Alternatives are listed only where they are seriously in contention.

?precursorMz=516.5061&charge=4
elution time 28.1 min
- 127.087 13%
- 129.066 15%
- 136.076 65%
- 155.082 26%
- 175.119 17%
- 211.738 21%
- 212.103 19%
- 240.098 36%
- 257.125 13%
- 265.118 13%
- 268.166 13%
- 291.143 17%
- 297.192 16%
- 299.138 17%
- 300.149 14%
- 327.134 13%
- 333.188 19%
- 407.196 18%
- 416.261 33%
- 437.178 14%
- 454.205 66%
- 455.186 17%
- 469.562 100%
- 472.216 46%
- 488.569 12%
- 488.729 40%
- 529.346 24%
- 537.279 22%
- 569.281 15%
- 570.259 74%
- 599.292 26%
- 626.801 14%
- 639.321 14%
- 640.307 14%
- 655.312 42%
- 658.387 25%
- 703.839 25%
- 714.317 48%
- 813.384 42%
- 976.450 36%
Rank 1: (ac)-WDKKGPGLYYVDEHGTR, high, 99%
Mods: acetylation on the N-terminus
Error: +2.2 ppm
Backbone bonds with an ion: 12 of 16
Source protein: Proteasome subunit beta type-8 (PSMB8, P28062)
Position in protein: 176-192
Taxon: Homo sapiens
Order not shown by the fragments: W1-K3, E13-H14, G15-T16
Peak labels: y1+ at 175.12, y3+ at 333.19, y5+ at 599.29, y5++ at 300.15, y6+ at 714.32, y7+ at 813.38, y7++ at 407.20, y8+ at 976.45, y8++ at 488.73, y9++ at 570.26, y10++ at 626.80, y11++ at 655.31, y12++ at 703.84, y12+++ at 469.56, y13+++ at 488.57, b3+ at 472.22, y5-H2O++ at 291.14, b3-H2O+ at 454.21, b5-H2O+ at 639.32, b5-NH3+ at 640.31, int GP-CO at 127.09, int GP at 155.08, int GPG at 212.10, int PGL at 268.17, int YY-CO at 299.14, int YY at 327.13, Y immonium at 136.08

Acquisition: The sample was prepared from Homo sapiens. The sample: strain: U2OS; material: cells; method: Q Exactive HF; fraction: F2. Ion dissociation was performed by HCD.